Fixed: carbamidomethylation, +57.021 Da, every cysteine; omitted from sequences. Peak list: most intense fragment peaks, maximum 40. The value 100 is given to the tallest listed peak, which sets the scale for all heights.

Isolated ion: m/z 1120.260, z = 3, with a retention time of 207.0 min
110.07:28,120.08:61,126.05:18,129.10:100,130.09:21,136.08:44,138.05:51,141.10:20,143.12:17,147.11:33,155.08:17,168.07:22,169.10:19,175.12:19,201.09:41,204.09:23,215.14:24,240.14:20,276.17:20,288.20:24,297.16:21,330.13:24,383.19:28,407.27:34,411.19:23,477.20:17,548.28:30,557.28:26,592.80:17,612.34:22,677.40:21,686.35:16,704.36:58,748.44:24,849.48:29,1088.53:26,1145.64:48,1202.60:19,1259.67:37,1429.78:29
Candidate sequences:
1. AEEFKVPAATSAIITNDGIGINPAQTAGNVFLK via the M+1 peak, probability 0.70
2. AEEFKVPAATSAIITN[Deamidated]DGIGINPAQTAGNVFLK, probability 0.20
A deamidated peptide is hard to tell from a heavier isotope of the unmodified one.
Fragment assignments (top candidate): 120.08 is immonium F; 129.10 is y1-H2O; 130.09 is y1-NH3; 141.10 is internal PA-CO; 147.11 is y1; 169.10 is internal PA; 201.09 is b2; 215.14 is internal IT; 240.14 is internal PAA; 276.17 is internal FK; 297.16 is internal PAQ; 330.13 is b3; 407.27 is y3; 477.20 is b4; 557.28 is b11-H2O++; 592.80 is b12-H2O++; 677.40 is y6; 686.35 is b6-H2O; 704.36 is b6; 748.44 is y7; 849.48 is y8; 1145.64 is y11; 1202.60 is b12; 1259.67 is y12; 1429.78 is y14

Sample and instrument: Organism: Homo sapiens. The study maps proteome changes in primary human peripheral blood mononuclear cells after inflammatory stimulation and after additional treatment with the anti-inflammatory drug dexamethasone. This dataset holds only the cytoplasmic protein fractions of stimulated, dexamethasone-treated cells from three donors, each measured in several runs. The sample: material: peripheral blood mononuclear cells; treatment: inflammatory stimulation plus dexamethasone; extract: cytoplasmic proteins. Note that fragmentation was by HCD.